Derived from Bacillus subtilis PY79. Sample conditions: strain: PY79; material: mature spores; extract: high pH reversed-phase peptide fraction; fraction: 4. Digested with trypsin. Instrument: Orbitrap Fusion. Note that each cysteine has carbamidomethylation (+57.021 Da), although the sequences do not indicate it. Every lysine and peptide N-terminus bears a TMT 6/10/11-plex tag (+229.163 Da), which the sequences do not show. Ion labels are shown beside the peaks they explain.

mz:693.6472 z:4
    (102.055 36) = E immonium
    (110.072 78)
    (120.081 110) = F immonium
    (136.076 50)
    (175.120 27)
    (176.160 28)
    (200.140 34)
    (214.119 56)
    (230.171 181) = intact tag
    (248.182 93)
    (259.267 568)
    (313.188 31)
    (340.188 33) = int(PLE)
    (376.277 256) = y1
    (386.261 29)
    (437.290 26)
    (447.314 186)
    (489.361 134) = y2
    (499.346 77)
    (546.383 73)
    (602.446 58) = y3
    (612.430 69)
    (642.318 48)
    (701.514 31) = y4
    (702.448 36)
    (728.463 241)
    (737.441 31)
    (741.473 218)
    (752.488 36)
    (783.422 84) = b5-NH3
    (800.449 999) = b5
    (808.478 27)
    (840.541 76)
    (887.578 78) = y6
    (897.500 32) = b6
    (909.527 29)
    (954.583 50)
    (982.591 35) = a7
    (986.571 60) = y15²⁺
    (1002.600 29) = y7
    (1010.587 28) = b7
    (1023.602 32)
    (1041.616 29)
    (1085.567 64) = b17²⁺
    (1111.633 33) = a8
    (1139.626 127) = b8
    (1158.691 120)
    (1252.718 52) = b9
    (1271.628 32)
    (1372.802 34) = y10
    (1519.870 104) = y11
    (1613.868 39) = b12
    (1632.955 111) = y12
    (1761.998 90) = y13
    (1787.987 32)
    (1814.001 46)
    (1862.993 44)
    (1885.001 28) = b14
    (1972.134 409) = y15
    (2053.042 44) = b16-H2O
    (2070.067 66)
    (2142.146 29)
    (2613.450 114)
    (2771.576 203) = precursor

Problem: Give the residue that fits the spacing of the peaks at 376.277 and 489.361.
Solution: Gap of 113.084 observed, consistent with residue mass 113.084 for leucine or isoleucine (L/I).

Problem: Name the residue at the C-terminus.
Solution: Lysine (K).

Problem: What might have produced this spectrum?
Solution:
  IREGDPLEIFVDRDGEVILK | 0.99

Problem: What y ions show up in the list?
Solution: y1, y2, y3, y4, y6, y7, y10, y11, y12, y13 and y15.

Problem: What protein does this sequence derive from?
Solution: Stage V sporulation protein T (spoVT, P37554), residues 28 to 47.

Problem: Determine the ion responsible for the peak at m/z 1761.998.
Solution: Peak m/z 1761.998 -> y13: the last 13 residues (EIFVDRDGEVILK), charge 1+.